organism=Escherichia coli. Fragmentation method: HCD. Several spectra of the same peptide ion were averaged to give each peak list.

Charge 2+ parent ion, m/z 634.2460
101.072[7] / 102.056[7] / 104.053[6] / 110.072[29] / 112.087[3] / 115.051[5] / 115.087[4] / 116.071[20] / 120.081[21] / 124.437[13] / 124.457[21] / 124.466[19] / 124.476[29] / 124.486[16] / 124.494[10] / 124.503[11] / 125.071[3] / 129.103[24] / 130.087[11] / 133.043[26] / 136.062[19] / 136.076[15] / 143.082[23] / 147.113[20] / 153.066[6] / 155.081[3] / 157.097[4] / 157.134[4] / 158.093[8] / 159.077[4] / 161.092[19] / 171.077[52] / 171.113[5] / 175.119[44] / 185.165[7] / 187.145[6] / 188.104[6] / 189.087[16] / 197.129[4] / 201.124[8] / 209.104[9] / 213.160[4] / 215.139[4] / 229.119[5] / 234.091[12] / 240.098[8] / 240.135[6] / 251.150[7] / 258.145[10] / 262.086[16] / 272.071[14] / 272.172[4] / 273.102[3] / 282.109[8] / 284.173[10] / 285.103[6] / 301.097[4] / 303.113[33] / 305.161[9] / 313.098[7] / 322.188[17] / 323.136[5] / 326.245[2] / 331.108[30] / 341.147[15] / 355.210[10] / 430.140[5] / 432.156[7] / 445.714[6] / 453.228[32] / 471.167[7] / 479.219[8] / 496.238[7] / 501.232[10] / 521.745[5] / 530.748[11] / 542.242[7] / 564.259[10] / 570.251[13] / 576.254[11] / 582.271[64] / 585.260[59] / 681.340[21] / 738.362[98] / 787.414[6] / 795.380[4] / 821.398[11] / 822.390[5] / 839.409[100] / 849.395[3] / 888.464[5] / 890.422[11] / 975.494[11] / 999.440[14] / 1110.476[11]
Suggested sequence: S[Phospho]TC[Carbamidomethyl]TGVEMFR [uncertain, 55%]; alternatively ST[Phospho]C[Carbamidomethyl]TGVEMFR [uncertain, 45%]
The doubt is over which residue is modified.
Labelled peaks, taking the likeliest candidate: 102.056 immonium E; 104.053 immonium M; 112.087 immonium R-NH3; 120.081 immonium F; 129.103 internal-GV-CO; 133.043 immonium C(cam); 157.097 internal-GV; 158.093 y1-NH3; 159.077 internal-TG; 171.077 b2-H3PO4; 175.119 y1; 201.124 internal-VE-CO; 229.119 internal-VE; 234.091 internal-TC[Carbamidomethyl]-CO; 240.135 internal-TGV-H2O; 258.145 internal-TGV; 262.086 internal-TC[Carbamidomethyl]; 305.161 y2-NH3; 322.188 y2; 331.108 b3-H3PO4; 432.156 b4-H3PO4; 453.228 y3; 564.259 y4-H2O; 582.271 y4; 585.260 precursor-H3PO4²⁺; 681.340 y5; 738.362 y6; 821.398 y7-H2O; 822.390 y7-NH3; 839.409 y7; 999.440 y8